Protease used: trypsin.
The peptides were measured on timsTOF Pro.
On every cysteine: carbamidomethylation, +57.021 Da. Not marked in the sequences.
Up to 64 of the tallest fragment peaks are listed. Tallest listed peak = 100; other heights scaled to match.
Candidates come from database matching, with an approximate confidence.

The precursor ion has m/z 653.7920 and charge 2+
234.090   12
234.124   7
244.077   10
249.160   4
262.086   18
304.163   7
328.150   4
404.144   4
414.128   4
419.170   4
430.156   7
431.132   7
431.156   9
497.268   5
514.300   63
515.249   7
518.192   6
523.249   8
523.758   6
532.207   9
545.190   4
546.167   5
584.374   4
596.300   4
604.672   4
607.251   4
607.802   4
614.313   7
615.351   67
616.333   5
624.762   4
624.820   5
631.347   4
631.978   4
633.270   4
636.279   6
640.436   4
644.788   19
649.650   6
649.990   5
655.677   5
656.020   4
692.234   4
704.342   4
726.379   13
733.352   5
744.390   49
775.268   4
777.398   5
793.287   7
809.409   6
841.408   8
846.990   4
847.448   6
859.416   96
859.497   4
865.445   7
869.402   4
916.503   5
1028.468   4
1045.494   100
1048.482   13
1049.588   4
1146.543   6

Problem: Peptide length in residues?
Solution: The peptide has 10 residues.

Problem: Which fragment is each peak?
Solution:
mz,ion
304.163,y2+ +ER
514.300,y4+ +PI
615.351,y5+ +T
744.390,y6+ +E
859.416,y7+ +D
1045.494,y8+ +W
523.249,y8++
1146.543,y9+ +T
262.086,b2+ +CT
692.234,b5+ +WDE
793.287,b6+ +T
497.268,y4-NH3+
726.379,y6-H2O+
841.408,y7-H2O+
1028.468,y8-NH3+
244.077,b2-H2O+
430.156,b3-H2O+
545.190,b4-H2O+
775.268,b6-H2O+
234.090,a2+
644.788,precursor-H2O++
328.150,internal ETP
431.156,internal WDE
532.207,internal TWDE

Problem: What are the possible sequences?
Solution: CTWDETPIER
ID confidence: 99%

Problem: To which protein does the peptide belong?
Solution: ESF1-like protein (EDS130_LOCUS8001, A0A813WY56, Adineta ricciae), residues 372 to 381; it is shared, with other genes numbering 1.

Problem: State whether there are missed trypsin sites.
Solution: No.

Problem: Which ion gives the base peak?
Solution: That's y8+ at m/z 1045.494, in other words the last 8 residues (WDETPIER), charge 1+.

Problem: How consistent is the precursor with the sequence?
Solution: Using the theoretical m/z of 653.7903, one obtains an error of +2.7 ppm.